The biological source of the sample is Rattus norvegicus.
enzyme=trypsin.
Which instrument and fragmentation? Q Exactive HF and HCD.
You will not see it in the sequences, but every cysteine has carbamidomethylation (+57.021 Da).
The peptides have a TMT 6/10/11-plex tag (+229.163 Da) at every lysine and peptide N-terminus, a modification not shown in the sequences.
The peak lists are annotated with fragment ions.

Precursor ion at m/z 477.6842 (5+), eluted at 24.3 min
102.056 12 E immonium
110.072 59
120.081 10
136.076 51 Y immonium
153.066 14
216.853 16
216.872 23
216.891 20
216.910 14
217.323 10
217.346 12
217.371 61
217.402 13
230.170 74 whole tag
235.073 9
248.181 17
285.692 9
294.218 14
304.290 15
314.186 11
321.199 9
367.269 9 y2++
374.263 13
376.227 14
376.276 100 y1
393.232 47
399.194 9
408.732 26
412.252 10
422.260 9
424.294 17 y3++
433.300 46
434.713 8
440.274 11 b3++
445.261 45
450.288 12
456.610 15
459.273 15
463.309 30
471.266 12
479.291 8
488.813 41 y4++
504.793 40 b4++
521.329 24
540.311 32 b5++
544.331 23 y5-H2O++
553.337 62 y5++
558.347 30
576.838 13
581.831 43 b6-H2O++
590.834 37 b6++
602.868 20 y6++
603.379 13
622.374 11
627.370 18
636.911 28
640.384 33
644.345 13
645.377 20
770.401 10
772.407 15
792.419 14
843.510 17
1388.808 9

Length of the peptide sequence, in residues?
Length: 12 residues.

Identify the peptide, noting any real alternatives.
EKYEATVEENKK
Confidence in the match: 99%
Other possibilities: n/a

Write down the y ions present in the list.
y1, y2, y3, y4, y5 and y6.

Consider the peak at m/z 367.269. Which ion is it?
m/z 367.269 is y2++: the last 2 residues (KK), charge 2+.